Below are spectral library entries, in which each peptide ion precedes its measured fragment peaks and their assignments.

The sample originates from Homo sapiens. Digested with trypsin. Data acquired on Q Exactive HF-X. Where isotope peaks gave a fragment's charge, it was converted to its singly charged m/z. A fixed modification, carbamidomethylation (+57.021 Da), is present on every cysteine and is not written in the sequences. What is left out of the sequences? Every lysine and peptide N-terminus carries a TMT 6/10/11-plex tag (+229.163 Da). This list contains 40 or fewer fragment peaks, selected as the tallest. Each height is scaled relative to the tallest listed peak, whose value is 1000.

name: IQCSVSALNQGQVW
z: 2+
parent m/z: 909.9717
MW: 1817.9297
mass/charge|height|ion
101.071|141|immonium Q
110.071|116|
186.087|338|internal QG
188.071|159|
205.097|288|y1
226.082|88|
228.134|101|internal LN
230.170|1000|tag ion
243.109|252|internal NQ
296.135|96|
297.120|132|
300.130|121|internal NQG
304.166|197|y2
314.146|118|internal QGQ
315.259|94|a1
329.238|117|
343.254|248|b1
376.276|162|
411.162|90|
455.317|101|
471.313|234|b2
473.328|121|
552.371|250|
627.366|92|
631.344|167|b3
718.376|518|b4
783.410|127|
789.449|180|a5
799.434|187|b5-H2O
817.444|604|b5
886.465|382|b6-H2O
892.546|154|
904.476|587|b6
957.502|277|b7-H2O
975.513|356|b7
976.515|442|
1088.597|468|b8
1202.639|294|b9
1330.699|109|b10
1387.718|122|b11
Assignment confidence: very high, 99%